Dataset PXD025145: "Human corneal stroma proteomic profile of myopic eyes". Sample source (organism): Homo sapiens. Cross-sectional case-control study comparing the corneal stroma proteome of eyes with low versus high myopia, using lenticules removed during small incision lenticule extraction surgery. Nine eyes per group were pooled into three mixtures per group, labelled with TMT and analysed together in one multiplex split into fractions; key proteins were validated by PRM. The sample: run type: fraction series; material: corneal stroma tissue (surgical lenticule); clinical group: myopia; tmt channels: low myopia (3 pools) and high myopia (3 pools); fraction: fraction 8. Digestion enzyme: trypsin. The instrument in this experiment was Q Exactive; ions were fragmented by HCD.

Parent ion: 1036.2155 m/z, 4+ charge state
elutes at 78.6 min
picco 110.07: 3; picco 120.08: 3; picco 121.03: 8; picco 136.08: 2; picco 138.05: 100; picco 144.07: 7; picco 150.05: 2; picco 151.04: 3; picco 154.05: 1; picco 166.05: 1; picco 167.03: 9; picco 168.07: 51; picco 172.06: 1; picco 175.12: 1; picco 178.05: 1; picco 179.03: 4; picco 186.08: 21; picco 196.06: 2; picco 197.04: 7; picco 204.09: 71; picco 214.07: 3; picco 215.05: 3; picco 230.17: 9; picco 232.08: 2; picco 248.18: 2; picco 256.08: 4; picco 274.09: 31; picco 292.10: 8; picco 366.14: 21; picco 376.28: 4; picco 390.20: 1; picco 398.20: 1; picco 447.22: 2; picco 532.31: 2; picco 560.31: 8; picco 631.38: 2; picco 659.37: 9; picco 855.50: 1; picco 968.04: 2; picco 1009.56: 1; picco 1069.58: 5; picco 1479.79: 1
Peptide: (tmt)-C(cam)GLVPVLAENYN(HexNAc4Hex5NeuAc2)K(tmt) picked at isotope +2 [90%]
Modifications: a TMT 6/10/11-plex tag on the N-terminus, carbamidomethylation on C1, an N-glycan of composition HexNAc4Hex5NeuAc2 on N12 and a TMT 6/10/11-plex tag on K13
Elemental formula: C165[13C]8H281N25[15N]2O85S
Monoisotopic mass: 4138.8426 Da
Backbone bonds with an ion: 6 of 12
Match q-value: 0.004
Protein: Serotransferrin (TF, P02787)
Position in protein: 421-433
Neutral mass: 4140.833 Da (M+2 peak)
Order not shown by the fragments: P5-V6, L7-N12
Fragment matches:
138.05	oxonium HexNAc fragment
204.09	oxonium HexNAc
168.07	oxonium HexNAc-2H2O
274.09	oxonium NeuAc-H2O
186.08	oxonium HexNAc-H2O
366.14	oxonium HexHexNAc
230.17	whole tag
659.37	b4
292.10	oxonium NeuAc
560.31	b3
144.07	oxonium HexNAc fragment
1069.58	Y1(2+)
376.28	y1
532.31	a3
136.08	immonium Y
968.04	Y0(2+)
447.22	b2
631.38	a4
390.20	b1
855.50	b6